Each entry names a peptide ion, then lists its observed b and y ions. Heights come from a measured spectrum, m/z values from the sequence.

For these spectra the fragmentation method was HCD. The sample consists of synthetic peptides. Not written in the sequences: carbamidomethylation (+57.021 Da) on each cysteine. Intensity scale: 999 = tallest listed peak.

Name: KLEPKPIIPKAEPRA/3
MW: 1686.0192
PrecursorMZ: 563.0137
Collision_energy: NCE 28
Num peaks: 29
242.186 94 b2
336.195 52 y6^2+
343.209 400 y3
347.218 32 b6^2+
371.229 241 b3
384.722 999 y7^2+
403.760 90 b7^2+
441.264 75 y8^2+
460.302 174 b8^2+
468.282 11 b4
472.251 43 y4
508.829 30 b9^2+
543.289 301 y5
546.332 317 y10^2+
572.876 32 b10^2+
596.377 70 b5
608.395 19 b11^2+
610.380 72 y11^2+
658.906 575 y12^2+
671.383 118 y6
672.916 197 b12^2+
723.427 188 y13^2+
768.436 892 y7
779.969 236 y14^2+
806.513 70 b7
881.520 49 y8
919.598 351 b8
994.604 11 y9
1091.657 140 y10

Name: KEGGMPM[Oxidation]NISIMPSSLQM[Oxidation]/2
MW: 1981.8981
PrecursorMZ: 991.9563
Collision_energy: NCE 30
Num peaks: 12
166.053 596 y1
294.112 517 y2
407.196 143 y3
494.228 116 y4
503.228 361 b5
653.304 85 b12^2+
678.313 999 y6
745.346 121 b14^2+
809.353 242 y7
974.443 300 b9
1174.559 168 b11
1305.600 384 b12

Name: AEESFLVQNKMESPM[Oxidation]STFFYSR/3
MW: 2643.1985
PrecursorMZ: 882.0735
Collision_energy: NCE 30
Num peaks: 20
175.119 293 y1
201.087 999 b2
262.151 284 y2
330.130 282 b3
425.214 237 y3
564.230 132 b5
572.283 286 y4
576.263 627 y9^2+
619.779 121 y10^2+
677.314 113 b6
719.351 400 y5
820.399 190 y6
907.431 526 y7
984.453 174 y16^2+
1054.466 168 y8
1151.519 389 y9
1238.551 371 y10
1406.662 117 b12
1493.694 124 b13
1498.634 138 y12

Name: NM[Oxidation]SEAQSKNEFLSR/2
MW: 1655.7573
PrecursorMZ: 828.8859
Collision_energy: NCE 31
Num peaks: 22
175.119 206 y1
262.086 872 b2
262.151 298 y2
349.118 148 b3
375.235 211 y3
478.160 205 b4
522.303 421 y4
549.197 149 b5
590.309 192 y10^2+
651.346 193 y5
654.831 126 y11^2+
677.256 68 b6
698.347 588 y12^2+
765.389 653 y6
771.865 188 y13^2+
893.484 336 y7
980.516 999 y8
1108.575 584 y9
1135.468 68 b10
1179.612 780 y10
1308.654 260 y11
1395.686 480 y12

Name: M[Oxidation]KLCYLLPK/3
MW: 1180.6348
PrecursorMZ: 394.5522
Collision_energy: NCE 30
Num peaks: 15
122.586 6 y2^2+
147.113 201 y1
179.128 7 y3^2+
244.166 999 y2
275.130 8 b4^2+
276.138 34 b2
357.250 292 y3
389.222 42 b3
470.334 90 y4
517.807 9 y8^2+
549.252 63 b4
633.397 31 y5
712.316 47 b5
793.428 8 y6
825.400 9 b6

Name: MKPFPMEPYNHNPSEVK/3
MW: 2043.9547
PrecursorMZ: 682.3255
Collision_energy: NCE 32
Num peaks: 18
147.113 132 y1
246.181 166 y2
260.143 146 b2
405.709 27 y7^2+
559.309 237 y5
592.788 151 y10^2+
657.310 43 y11^2+
673.352 115 y6
722.830 65 y12^2+
771.356 999 y13^2+
810.410 42 y7
844.891 139 y14^2+
893.417 216 y15^2+
924.453 50 y8
1184.569 386 y10
1313.612 46 y11
1444.653 35 y12
1541.705 131 y13

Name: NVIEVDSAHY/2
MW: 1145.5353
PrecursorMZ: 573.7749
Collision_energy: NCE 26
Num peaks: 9
182.081 660 y1
214.119 510 b2
319.140 152 y2
327.203 142 b3
467.219 100 y8^2+
592.236 120 y5
691.305 205 y6
820.347 577 y7
933.431 999 y8

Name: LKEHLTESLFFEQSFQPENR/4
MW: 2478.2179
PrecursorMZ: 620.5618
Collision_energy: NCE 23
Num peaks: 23
175.119 25 y1
258.132 215 y4^2+
289.162 32 y2
322.162 28 y5^2+
395.696 31 y6^2+
426.235 23 b7^2+
503.241 19 y8^2+
515.257 999 y4
526.293 85 b9^2+
534.944 23 b13^3+
563.954 120 b14^3+
599.827 235 b10^2+
612.977 23 b15^3+
643.316 321 y5
673.361 200 b11^2+
737.882 208 b12^2+
790.384 153 y6
801.912 203 b13^2+
845.428 384 b14^2+
877.416 140 y7
918.962 111 b15^2+
982.991 91 b16^2+
1005.475 23 y8

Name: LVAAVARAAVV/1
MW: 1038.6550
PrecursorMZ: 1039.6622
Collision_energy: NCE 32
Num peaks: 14
213.160 181 b2
284.197 472 b3
355.234 999 b4
454.302 460 b5
515.330 107 y5
525.340 254 b6
586.367 132 y6
681.441 746 b7
685.436 66 y7
752.478 186 b8
756.473 46 y8
823.515 225 b9
827.510 59 y9
922.583 599 b10

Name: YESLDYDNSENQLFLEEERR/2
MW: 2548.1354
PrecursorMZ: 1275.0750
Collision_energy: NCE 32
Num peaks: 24
175.119 163 y1
293.113 65 b2
331.220 137 y2
380.145 65 b3
460.263 89 y3
589.305 92 y4
608.256 33 b5
667.347 63 y10^2+
718.348 16 y5
775.384 56 y12^2+
831.432 16 y6
832.405 999 y13^2+
886.346 22 b7
889.919 65 y14^2+
971.451 770 y15^2+
978.500 25 y7
1028.964 44 y16^2+
1085.506 21 y17^2+
1091.584 21 y8
1129.022 193 y18^2+
1219.643 14 y9
1333.686 25 y10
1458.566 15 b12
1549.760 13 y12

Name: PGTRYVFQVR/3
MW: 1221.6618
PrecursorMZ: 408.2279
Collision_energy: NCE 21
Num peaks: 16
155.081 16 b2
175.119 27 y1
206.619 4 b4^2+
274.187 32 y2
275.161 37 y4^2+
288.150 24 b5^2+
337.685 102 b6^2+
411.219 32 b7^2+
475.248 22 b8^2+
534.801 164 y8^2+
549.314 141 y4
563.312 999 y9^2+
575.294 14 b5
648.383 7 y5
674.362 34 b6
821.430 5 b7